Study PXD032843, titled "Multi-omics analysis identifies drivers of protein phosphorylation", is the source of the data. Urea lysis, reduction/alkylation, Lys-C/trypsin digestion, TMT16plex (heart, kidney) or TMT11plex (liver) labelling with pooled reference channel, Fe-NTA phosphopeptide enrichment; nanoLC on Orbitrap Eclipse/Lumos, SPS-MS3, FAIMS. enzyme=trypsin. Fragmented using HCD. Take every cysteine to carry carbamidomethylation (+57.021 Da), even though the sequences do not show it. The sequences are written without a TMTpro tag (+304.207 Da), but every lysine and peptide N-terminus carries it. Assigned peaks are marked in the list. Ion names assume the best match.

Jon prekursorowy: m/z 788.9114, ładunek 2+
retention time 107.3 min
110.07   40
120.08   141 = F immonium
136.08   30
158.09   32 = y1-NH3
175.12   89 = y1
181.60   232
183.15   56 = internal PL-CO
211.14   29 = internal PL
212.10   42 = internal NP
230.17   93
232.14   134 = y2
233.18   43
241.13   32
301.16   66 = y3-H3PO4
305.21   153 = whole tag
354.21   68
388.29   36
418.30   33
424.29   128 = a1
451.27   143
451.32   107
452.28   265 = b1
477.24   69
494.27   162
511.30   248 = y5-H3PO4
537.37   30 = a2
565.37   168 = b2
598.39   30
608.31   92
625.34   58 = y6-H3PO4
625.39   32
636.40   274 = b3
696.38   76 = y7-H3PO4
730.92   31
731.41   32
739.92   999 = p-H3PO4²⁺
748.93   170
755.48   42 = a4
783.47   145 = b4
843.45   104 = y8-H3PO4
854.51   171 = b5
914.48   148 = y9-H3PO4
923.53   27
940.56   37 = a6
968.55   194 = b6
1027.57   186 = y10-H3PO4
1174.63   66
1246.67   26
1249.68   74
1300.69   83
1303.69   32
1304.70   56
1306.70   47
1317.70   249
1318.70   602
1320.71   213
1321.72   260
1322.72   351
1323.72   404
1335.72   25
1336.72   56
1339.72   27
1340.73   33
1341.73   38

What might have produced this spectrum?
FLAFANPLS[Phospho]GR
ID confidence: 0.99
Other possibilities: n/a

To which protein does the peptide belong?
Myozenin-2 (Myoz2, Q9JJW5), residues 219 to 229.